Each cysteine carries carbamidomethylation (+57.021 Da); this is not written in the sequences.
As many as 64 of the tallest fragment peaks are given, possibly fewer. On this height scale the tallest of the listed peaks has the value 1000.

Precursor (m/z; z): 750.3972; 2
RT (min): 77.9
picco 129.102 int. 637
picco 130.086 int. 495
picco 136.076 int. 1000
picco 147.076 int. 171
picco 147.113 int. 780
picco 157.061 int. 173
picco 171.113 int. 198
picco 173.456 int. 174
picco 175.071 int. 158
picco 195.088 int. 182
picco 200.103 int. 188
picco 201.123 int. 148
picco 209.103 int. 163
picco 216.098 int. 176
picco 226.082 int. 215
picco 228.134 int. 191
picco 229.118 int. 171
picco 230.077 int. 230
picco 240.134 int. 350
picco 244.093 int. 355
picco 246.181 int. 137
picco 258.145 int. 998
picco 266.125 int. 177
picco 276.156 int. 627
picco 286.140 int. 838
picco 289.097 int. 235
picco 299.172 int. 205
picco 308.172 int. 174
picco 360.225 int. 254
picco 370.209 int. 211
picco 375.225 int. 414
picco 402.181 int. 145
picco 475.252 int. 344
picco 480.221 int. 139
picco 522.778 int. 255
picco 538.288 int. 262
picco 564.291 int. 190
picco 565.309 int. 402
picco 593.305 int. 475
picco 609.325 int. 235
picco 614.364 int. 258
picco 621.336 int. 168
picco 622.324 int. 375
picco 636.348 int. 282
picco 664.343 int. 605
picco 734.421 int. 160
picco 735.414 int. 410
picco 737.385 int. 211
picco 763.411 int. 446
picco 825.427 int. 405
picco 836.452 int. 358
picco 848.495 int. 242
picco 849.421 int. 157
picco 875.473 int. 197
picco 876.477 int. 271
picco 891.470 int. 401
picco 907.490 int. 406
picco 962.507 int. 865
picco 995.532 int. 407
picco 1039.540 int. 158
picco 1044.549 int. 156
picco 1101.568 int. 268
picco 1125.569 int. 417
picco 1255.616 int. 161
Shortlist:
#1 LGDLGHAVQAYVEK, 99%
Elemental formula: C67H106N18O21 | Theoretical neutral mass: 1498.7780 Da | Mass error: +1.2 ppm | Intensity explained: 69% | Cleavages seen: 12 of 13 | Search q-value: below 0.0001 | Source protein: Methionine aminopeptidase (map, D5RBQ2) | Residues: 148-161 | Protein's organism: Fusobacterium nucleatum | Precursor neutral mass: 1498.780 Da | Order not shown by the fragments: L1-G2
Identified fragments: 136.076 imm(Y); 258.145 a3+; 962.507 b10+; 286.140 b3+; 147.113 y1+; 129.102 y1-H2O+; 276.156 y2+; 664.343 b7+; 130.086 y1-NH3+; 593.305 b6+; 763.411 b8+; 1125.569 b11+; 375.225 y3+; 735.414 a8+; 907.490 y8+; 565.309 a6+; 891.470 b9+; 836.452 y7+; 636.348 a7+; 1101.568 y10+; 538.288 y4+; 522.778 y9++; 609.325 y5+; 737.385 y6+; 370.209 internal AVQA; 299.172 internal AVQ; 171.113 b2+; 228.134 internal VQ; 200.103 internal QA; 195.088 internal GH; 266.125 internal GHA; 308.172 internal LGH; 229.118 internal DL; 209.103 internal HA; 1044.549 y9+; 201.123 internal DL-CO

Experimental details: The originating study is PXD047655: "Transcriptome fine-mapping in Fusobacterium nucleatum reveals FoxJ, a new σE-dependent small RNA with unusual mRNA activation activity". Sample: Fusobacterium nucleatum subsp. nucleatum ATCC 23726. Recorded for this sample: strain: ATCC 23726; material: cells; genome: NZ_CP028109.1. Digestion of the proteins employed trypsin. The measurements used Orbitrap Fusion as the mass spectrometer and HCD for fragmentation.